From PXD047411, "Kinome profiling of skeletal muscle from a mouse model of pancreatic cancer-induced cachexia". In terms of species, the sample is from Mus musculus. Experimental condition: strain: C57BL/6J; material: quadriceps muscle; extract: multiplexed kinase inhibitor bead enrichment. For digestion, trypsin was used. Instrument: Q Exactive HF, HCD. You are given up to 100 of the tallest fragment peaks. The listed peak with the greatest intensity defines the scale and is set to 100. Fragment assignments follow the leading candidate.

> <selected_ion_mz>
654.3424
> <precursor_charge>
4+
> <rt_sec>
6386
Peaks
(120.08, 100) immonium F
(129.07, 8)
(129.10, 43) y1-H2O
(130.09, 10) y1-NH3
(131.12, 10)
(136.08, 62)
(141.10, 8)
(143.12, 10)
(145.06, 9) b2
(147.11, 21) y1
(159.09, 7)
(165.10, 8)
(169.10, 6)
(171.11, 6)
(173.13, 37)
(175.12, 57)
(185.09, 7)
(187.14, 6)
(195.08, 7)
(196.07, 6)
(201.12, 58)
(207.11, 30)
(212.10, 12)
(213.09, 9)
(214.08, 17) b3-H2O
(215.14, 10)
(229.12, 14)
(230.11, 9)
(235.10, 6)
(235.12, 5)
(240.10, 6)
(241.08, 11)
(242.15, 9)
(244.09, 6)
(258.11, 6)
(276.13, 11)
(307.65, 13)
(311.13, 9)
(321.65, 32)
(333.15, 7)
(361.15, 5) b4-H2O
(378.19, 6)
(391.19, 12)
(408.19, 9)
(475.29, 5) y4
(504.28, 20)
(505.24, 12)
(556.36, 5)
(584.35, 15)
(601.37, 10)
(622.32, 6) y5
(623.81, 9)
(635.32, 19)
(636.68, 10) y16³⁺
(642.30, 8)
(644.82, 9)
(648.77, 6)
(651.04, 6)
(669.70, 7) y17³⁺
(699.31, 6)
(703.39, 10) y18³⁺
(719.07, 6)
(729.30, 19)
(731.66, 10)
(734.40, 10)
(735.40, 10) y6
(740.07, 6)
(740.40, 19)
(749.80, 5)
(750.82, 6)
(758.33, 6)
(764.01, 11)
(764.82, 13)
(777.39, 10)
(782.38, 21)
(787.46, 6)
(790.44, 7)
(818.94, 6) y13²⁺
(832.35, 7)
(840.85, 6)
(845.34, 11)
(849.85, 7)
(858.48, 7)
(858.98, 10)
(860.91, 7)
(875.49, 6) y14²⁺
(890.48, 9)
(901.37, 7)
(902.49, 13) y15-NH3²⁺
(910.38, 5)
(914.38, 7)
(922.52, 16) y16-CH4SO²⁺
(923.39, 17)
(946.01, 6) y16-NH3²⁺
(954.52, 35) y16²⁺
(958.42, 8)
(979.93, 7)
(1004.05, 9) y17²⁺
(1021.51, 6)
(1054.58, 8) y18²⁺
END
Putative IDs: {"GSSFQTVSALFRENLNKLM(+15.99)TNLK": 0.90}
PTMs: oxidation on M19 | Formula: C114H188N32O36S | Mass error: -6.9 ppm | Share of listed intensity explained: 27% | Source protein: Myosin-4 (Myh4, Q5SX39) | Protein's organism: Mus musculus
Likely co-fragmented peptide: GHYTEGAELVDSVLDVVR [z=3] - y1 175.12, y5 601.37, y7 787.46, b8 845.34, b9 958.42